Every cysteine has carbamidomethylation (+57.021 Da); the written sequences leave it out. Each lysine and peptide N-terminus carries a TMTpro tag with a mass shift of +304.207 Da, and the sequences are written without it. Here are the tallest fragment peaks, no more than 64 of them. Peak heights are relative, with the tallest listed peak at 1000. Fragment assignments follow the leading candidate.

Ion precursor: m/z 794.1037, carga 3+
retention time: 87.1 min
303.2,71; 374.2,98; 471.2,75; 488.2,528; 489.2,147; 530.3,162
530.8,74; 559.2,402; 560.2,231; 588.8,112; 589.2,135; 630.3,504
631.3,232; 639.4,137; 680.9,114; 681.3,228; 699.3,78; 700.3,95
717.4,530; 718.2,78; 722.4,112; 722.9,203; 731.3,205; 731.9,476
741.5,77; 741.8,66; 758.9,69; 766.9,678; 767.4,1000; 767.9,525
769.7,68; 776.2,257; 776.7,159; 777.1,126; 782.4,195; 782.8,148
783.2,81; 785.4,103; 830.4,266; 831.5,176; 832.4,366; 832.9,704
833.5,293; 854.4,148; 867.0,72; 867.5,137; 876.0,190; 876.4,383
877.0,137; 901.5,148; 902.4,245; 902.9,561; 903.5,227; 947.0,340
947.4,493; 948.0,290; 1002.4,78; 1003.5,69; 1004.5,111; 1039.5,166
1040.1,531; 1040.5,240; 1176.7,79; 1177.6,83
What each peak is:
| m/z | ion |
|---|---|
| 303.2 | y2 +QR |
| 374.2 | y3 +A |
| 488.2 | y4 +N |
| 559.2 | y5 +A |
| 630.3 | y6 +A |
| 717.4 | y7 +S |
| 830.4 | y8 +L |
| 901.5 | y9 +A |
| 1002.4 | y10 +T |
| 1176.7 | b9 |
| 639.4 | b10²⁺ +T |
| 776.2 | b13²⁺ +TTA |
| 832.9 | b14²⁺ +L |
| 876.4 | b15²⁺ +S |
| 947.4 | b17²⁺ +AA |
| 1004.5 | b18²⁺ +N |
| 1040.1 | b19²⁺ +A |
| 471.2 | y4-NH3 |
| 699.3 | y7-H2O |
| 700.3 | y7-NH3 |
| 680.9 | b11-H2O²⁺ |
| 766.9 | b13-H2O²⁺ |
| 867.0 | b15-H2O²⁺ |
| 489.2 | y4 13C |
| 631.3 | y6 13C |
| 718.2 | y7 13C |
| 831.5 | y8 13C |
Assignment: DSVALSTVVTTTALSAANAQR [0.99]
Monoisotopic mass: 2379.2930 Da | Share of listed intensity explained: 47% | Cleavages seen: 11 of 20 | Observed mass: 2379.289 Da | Order taken from the database: D1-V9, Q20-R21

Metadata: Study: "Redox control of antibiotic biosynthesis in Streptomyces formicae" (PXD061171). Sample: Streptomyces formicae. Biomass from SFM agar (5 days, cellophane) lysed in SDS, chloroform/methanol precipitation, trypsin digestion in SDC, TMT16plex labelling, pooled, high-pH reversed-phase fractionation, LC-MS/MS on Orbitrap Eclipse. Sample conditions: material: whole-cell biomass; medium: SFM agar; time: 5 days growth. Protein digestion was performed with trypsin. Instrument: Orbitrap Eclipse (fragmentation by CID). Fragment masses are of low resolution, good to about 0.5 m/z.